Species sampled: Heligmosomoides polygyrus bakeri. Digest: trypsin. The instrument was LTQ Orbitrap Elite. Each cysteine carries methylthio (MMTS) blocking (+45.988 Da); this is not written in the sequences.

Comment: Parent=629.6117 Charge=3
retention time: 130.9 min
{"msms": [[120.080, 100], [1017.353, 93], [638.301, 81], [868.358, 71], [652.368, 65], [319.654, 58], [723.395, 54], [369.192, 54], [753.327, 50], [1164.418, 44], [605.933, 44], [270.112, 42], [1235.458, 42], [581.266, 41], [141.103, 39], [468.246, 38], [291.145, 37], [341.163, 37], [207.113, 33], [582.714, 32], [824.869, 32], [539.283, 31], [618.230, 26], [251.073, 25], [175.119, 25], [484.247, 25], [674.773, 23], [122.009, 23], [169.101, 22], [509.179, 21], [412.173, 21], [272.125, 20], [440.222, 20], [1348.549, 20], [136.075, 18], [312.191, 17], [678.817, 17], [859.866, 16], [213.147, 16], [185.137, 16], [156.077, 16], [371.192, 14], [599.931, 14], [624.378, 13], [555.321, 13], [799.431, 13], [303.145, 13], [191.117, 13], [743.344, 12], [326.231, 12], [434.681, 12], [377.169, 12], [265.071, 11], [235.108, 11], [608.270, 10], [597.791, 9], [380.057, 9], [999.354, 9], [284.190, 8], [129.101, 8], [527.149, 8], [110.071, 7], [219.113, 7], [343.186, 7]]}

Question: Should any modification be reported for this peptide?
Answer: No.

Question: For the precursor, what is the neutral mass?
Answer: From (m/z − 1.00728) × 3 we get 1885.813 Da.

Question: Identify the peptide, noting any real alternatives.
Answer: APGDVVLAFCDDGPDGHR (99%)

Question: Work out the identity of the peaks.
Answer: [(175.12, "y1+ +R"), (291.15, "y5++"), (638.30, "y6+ +G"), (319.65, "y6++"), (753.33, "y7+ +D"), (377.17, "y7++"), (868.36, "y8+ +D"), (434.68, "y8++"), (1017.35, "y9+ +C"), (509.18, "y9++"), (1164.42, "y10+ +F"), (582.71, "y10++"), (1235.46, "y11+ +A"), (618.23, "y11++"), (1348.55, "y12+ +L"), (674.77, "y12++"), (859.87, "y16++"), (605.93, "y17+++ +P"), (539.28, "b6+"), (652.37, "b7+ +L"), (141.10, "a2+"), (191.12, "internal-AF-CO"), (219.11, "internal-AF"), (272.13, "internal-GDV"), (371.19, "internal-GDVV"), (380.06, "internal-CDD"), (468.25, "internal-PGDVV"), (110.07, "immonium H"), (120.08, "immonium F")]